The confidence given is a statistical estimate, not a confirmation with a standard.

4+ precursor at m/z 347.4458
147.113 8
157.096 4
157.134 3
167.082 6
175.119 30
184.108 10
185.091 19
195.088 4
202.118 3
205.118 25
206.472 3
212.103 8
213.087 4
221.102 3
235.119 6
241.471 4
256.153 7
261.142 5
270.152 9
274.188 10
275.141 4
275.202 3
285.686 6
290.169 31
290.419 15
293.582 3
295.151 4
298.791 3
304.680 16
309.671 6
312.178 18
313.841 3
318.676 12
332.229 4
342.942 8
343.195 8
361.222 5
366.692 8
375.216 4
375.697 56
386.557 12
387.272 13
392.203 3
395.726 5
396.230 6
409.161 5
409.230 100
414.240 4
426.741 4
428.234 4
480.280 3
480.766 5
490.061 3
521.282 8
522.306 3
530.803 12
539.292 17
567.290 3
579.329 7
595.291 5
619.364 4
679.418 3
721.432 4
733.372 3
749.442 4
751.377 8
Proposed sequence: QTPTRPSPLPHR
Chance of being right: 0.99
PTMs: none
Chemical formula: C60H99N21O17
Calculated mass: 1385.7528 Da
Bonds covered: 7 of 11
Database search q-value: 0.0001
Organism: Cricetulus griseus
Precursor neutral mass: 1385.754 Da
Residues whose order the peaks leave open: Q1-T2, R5-S7, P8-L9
Fragment assignments: internal PS-CO (157.096) | internal PS-H2O (167.082) | y1 (175.119) | internal PS (185.091) | a2 (202.118) | y3 2+ (205.118) | b2-H2O (212.103) | b2-NH3 (213.087) | internal PH (235.119) | y10 4+ (290.169) | y10 4+ isotope (290.419) | y2-NH3 (295.151) | y2 (312.178) | prec-H2O 4+ (342.942) | prec-H2O 4+ isotope (343.195) | b7-H2O 2+ (375.697) | y10 3+ (386.557) | y3-NH3 (392.203) | y3 (409.230) | y8 2+ (480.280) | b9-H2O 2+ (480.766) | y9 2+ (530.803) | internal PTRPS (539.292) | b5-NH3 (567.290) | y10 2+ (579.329) | y5 (619.364) | b7-NH3 (751.377)

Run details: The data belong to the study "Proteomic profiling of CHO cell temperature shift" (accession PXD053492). Organism of origin: Cricetulus griseus. Experimental condition: strain: CHO-K1 (monoclonal antibody producing); material: cells; medium: SFM-II; treatment: 37 °C (no shift). Proteins were digested with trypsin. Instrument = Orbitrap Eclipse; fragmentation = HCD.